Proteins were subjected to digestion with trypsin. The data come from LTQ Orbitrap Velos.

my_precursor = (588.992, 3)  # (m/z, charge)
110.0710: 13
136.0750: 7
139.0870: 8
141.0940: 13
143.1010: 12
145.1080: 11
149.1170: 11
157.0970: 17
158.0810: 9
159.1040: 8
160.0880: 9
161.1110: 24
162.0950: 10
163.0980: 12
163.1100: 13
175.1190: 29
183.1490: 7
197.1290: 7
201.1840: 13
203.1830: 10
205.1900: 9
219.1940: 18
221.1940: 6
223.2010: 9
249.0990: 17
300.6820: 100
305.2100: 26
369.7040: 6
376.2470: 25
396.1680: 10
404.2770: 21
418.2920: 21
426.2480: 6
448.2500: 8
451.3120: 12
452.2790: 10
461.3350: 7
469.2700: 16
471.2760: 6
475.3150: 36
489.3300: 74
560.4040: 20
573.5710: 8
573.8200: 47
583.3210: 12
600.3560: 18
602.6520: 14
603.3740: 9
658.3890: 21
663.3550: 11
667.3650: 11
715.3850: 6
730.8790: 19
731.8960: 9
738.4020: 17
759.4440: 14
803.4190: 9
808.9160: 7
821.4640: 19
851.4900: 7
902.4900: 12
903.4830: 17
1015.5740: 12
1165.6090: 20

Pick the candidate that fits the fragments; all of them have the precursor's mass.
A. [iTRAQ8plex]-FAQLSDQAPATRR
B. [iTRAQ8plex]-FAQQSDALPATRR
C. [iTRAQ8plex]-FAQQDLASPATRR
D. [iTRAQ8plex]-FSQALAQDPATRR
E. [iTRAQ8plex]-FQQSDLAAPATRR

[iTRAQ8plex]-FSQALAQDPATRR, choice D.

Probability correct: 99%
Fragment ions: y(1) = 175.1190, y(5)^2 = 300.6820, cleaved tag = 305.2100, PATR internal = 426.2480, b(1) = 452.2790, parent-NH3^3 = 583.3210, y(5) = 600.3560, b(3) = 667.3650, y(6) = 715.3850, b(4) = 738.4020, b(5) = 851.4900, b(8) = 1165.6090